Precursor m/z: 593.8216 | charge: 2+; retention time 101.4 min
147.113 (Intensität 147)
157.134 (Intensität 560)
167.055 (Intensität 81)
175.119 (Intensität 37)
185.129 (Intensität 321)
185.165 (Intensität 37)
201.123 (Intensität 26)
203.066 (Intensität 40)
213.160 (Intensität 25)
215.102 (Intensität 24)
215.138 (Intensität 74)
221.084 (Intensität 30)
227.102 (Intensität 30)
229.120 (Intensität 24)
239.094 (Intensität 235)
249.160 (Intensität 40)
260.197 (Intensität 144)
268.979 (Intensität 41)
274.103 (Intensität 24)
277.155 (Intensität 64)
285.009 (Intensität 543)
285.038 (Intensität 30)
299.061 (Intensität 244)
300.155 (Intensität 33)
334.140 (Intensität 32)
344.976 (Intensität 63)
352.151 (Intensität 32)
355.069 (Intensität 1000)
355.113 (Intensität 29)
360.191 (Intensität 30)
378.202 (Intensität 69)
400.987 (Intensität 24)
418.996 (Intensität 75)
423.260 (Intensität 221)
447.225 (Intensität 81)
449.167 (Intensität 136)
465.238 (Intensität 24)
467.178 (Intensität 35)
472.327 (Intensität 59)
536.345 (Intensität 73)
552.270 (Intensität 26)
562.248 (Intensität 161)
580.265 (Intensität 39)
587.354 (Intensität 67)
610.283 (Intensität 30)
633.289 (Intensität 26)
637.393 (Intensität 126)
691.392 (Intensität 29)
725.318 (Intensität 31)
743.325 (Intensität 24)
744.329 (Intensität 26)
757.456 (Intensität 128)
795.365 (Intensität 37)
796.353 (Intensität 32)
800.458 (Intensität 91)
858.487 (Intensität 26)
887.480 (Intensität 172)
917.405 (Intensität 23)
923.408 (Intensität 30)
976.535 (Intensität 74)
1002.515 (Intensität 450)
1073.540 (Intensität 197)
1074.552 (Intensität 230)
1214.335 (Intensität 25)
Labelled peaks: 147.113 (y1 +K); 260.197 (y2 +L); 423.260 (y3 +Y); 536.345 (y4 +L); 637.393 (y5 +T); 800.458 (y6 +Y); 887.480 (y7 +S); 1002.515 (y8 +D); 185.129 (b2 +LA); 300.155 (b3 +D); 633.289 (b6-H2O); 157.134 (a2); 274.103 (ADS internal); 334.140 (SYT-H2O internal); 352.151 (SYT internal); 360.191 (YTL-H2O internal); 378.202 (YTL internal); 465.238 (SYTL internal); 467.178 (DSYT internal)
Best match: LADSYTLYLK (high, 99%)
Modifications: none | Theoretical neutral mass: 1185.6281 Da | Precursor mass error: +0.4 ppm | Intensity explained: 38% | Bond coverage: 8 of 9 | Neutral mass: 1185.629 Da | Peptide ends: one end was not made by the enzyme | Order not fixed by the main ion series: L1-A2

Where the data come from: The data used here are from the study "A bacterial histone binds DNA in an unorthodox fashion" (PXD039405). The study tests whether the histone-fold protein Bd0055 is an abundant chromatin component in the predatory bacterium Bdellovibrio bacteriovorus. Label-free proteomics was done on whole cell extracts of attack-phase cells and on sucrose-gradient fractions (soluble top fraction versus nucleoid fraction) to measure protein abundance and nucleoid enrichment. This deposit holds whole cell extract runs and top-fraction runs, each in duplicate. Experimental condition: organism: Bdellovibrio bacteriovorus; material: cells; extract: whole cell extract; method: Q Exactive, HCD, 120 min gradient. Protease used: trypsin. Peptides were fragmented with HCD.